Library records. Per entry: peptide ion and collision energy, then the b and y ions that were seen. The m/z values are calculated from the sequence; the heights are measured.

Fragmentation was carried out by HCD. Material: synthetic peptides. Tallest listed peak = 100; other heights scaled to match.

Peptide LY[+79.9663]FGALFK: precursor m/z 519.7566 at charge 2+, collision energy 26
147.113 17 y1
294.181 20 y2
357.121 71 b2
407.265 7 y3
478.302 3 y4
504.189 8 b3
535.324 19 y5
561.211 4 b4
632.248 14 b5
682.392 100 y6
745.332 9 b6
892.400 2 b7
925.422 53 y7

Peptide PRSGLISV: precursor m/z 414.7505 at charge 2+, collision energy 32
118.086 34 y1
205.118 67 y2
254.161 6 b2
256.153 2 b5^2+
341.193 1 b3
356.211 7 b7^2+
398.215 8 b4
511.299 100 b5
624.383 61 b6
711.415 18 b7
731.441 2 y7

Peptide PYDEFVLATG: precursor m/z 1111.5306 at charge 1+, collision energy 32
261.123 16 b2
376.150 86 b3
505.193 87 b4
652.261 100 b5
751.330 48 b6
864.414 13 b7
935.451 5 b8

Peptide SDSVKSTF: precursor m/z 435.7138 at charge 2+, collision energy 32
166.086 81 y1
203.066 100 b2
267.134 13 y2
290.098 19 b3
354.166 4 y3
389.167 3 b4
482.261 91 y4
517.262 8 b5
581.329 26 y5
604.294 7 b6
668.361 59 y6
705.341 7 b7
783.388 13 y7

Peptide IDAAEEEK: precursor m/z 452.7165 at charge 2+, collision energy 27
147.113 2 y1
229.118 16 b2
276.155 5 y2
300.155 4 b3
396.175 2 y7^2+
405.198 3 y3
534.241 7 y4
605.278 15 y5
676.315 25 y6
791.342 100 y7

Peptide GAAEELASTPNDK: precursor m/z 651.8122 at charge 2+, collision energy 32
129.066 17 b2
147.113 4 y1
200.103 25 b3
262.140 10 y2
329.146 12 b4
376.183 6 y3
458.188 8 b5
473.235 100 y4
571.272 5 b6
574.283 20 y5
642.309 2 b7
661.315 45 y6
732.352 66 y7
845.436 38 y8
974.479 25 y9
1103.521 7 y10
1174.559 4 y11

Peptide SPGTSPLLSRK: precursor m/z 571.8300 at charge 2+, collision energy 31
147.113 33 y1
185.092 29 b2
242.114 17 b3
343.161 21 b4
357.237 11 y6^2+
390.246 12 y3
400.753 8 y7^2+
430.193 10 b5
451.277 6 y8^2+
479.788 11 y9^2+
498.777 7 b10^2+
503.330 7 y4
528.314 67 y10^2+
616.414 5 y5
713.467 100 y6
800.499 60 y7
901.547 21 y8
958.568 55 y9

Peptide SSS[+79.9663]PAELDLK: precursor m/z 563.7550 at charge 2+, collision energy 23
147.113 10 y1
175.071 22 b2
260.197 30 y2
342.070 23 b3
375.224 8 y3
393.224 25 y7^2+
476.723 14 y8^2+
488.308 24 y4
510.160 4 b5
520.239 7 y9^2+
617.350 16 y5
639.202 6 b6
688.388 10 y6
785.440 100 y7
867.313 6 b8
952.439 20 y8
980.397 2 b9